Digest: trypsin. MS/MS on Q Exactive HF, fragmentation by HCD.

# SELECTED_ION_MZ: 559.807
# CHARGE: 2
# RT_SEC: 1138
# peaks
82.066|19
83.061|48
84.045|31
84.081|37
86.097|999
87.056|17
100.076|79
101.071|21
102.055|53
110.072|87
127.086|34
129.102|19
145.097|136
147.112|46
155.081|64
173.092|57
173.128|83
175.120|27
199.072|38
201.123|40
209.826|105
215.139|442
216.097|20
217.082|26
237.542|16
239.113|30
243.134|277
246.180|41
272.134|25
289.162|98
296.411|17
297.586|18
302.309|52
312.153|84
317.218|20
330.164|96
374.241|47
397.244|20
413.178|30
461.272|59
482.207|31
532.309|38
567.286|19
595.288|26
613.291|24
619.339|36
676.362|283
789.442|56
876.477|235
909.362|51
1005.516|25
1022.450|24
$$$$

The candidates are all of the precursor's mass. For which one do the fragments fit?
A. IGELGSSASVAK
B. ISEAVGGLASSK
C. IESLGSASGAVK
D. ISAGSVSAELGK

(C)

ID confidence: secure
Peaks accounted for:
84.045  imm E-H2O
84.081  imm K-NH3
86.097  imm L/I
102.055  imm E
129.102  y1-H2O
147.112  y1
173.128  int(SL-CO)
199.072  int(ES-H2O)
201.123  int(SL)
215.139  a2
216.097  int(GSA)
217.082  int(ES)
243.134  b2
246.180  y2
312.153  b3-H2O
317.218  y3
330.164  b3
374.241  y4
461.272  y5
532.309  y6
619.339  y7
676.362  y8
789.442  y9
876.477  y10
1005.516  y11